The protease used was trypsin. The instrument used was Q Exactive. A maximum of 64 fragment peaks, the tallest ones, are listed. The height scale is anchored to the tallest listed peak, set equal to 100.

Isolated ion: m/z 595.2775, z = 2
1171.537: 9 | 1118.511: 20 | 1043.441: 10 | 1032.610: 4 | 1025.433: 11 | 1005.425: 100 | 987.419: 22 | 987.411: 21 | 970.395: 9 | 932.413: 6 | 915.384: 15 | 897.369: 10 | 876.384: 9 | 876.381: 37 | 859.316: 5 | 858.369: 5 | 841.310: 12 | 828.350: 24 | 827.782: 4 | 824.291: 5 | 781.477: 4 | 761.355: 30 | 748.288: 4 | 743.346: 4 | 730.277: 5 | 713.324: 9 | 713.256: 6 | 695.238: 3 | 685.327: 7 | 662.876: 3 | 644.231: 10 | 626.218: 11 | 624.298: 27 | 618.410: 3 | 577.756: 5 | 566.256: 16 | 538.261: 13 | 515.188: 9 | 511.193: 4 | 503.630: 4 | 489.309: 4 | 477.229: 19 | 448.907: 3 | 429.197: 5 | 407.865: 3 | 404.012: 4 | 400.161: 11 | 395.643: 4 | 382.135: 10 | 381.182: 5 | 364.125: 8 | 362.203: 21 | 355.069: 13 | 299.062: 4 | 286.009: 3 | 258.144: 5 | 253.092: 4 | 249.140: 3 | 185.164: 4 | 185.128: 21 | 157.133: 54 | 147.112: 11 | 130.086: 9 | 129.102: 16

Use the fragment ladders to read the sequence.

Converting the precursor at m/z 595.2775 (2+) to neutral mass gives 1188.540 Da.

y ions read from the C-terminal end; the starting point is water plus a proton (19.018):
y1 147.112: +128.094 = K
y3 362.203: +215.091 = a gap (could be N + T, or Q + S, in either order)
y4 477.229: +115.026 = D
y5 624.298: +147.069 = F
y6 761.355: +137.057 = H
y7 876.384: +115.029 = D
y8 1005.425: +129.041 = E
y9 1118.511: +113.086 = L/I
What remains between the final y ion and the whole peptide (MH+)? 71.04 = A

From a start of one proton (1.007), the b ions read from the N-terminal end:
b2 185.128: +184.121 = a gap (could be A + L/I, in either order)
b4 429.197: +244.069 = a gap (could be D + E, or M(+15.99) + P, in either order)
b5 566.256: +137.059 = H
b6 713.324: +147.068 = F
b7 828.350: +115.026 = D
b8 915.384: +87.034 = S
b9 1043.441: +128.057 = Q
Mass difference, last b ion to MH+ minus H2O: 128.10 = K

The matched peptide reads AIEDHFDSQK and has a calculated mass of 1188.541 Da. The mass differences alone cannot distinguish L from I.

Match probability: 0.99
Identified fragments:
* 129.102 = y1-H2O
* 130.086 = y1-NH3
* 147.112 = y1
* 157.133 = a2
* 185.128 = b2
* 253.092 = DH internal
* 258.144 = y2-NH3
* 362.203 = y3
* 364.125 = EDH-H2O internal
* 381.182 = y6^2
* 382.135 = EDH internal
* 400.161 = DHF internal
* 429.197 = b4
* 477.229 = y4
* 515.188 = DHFD internal
* 538.261 = a5
* 566.256 = b5
* 624.298 = y5
* 685.327 = a6
* 713.324 = b6
* 743.346 = y6-H2O
* 761.355 = y6
* 828.350 = b7
* 858.369 = y7-H2O
* 876.384 = y7
* 897.369 = b8-H2O
* 915.384 = b8
* 987.419 = y8-H2O
* 1005.425 = y8
* 1025.433 = b9-H2O
* 1043.441 = b9
* 1118.511 = y9